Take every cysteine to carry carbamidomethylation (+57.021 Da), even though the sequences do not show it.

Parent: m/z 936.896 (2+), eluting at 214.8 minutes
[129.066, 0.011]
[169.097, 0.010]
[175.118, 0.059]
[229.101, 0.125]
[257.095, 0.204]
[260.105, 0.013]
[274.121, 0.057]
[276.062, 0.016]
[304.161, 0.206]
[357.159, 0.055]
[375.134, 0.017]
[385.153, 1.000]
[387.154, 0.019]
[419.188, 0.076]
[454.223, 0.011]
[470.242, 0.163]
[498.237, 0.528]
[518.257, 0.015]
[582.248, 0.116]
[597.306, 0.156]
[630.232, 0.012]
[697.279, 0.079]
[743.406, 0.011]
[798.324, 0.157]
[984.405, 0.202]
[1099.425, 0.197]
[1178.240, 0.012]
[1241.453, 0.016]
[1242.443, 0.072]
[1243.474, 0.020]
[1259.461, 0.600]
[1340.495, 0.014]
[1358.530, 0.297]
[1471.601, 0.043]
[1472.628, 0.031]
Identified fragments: y1 at 175.12 | VC internal at 260.11 | b2 at 274.12 | CD internal at 276.06 | y2 at 304.16 | VCD internal at 375.13 | b3-NH3 at 385.15 | y3 at 419.19 | b4-NH3 at 498.24 | y4 at 582.25 | b5-NH3 at 597.31 | y9²⁺ at 630.23 | y5 at 697.28 | y6 at 798.32 | y7 at 984.41 | y8 at 1099.43 | y9-H2O at 1241.45 | y9-NH3 at 1242.44 | y9 at 1259.46 | y10 at 1358.53 | y11 at 1471.60
Potential peptides:
1. CLQIVCDWTDYDER [very strong]
Modifications: only the fixed ones | Bond coverage: 12 of 13 | Protein match: UDP-N-acetylglucosamine--peptide N-acetylglucosaminyltransferase 110 kDa subunit (OGT, O15294) | Protein's organism: Homo sapiens | Measured neutral mass: 1871.777 Da | Order not fixed by the main ion series: C1-L2

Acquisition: Organism: Homo sapiens. Conditions of this sample: strain: K562; treatment: none (nuclear proteome); extract: nuclear extract, FASP digest; method: label-free, SAX fractionation; fraction: SAX pH 3. Dissociation method: HCD.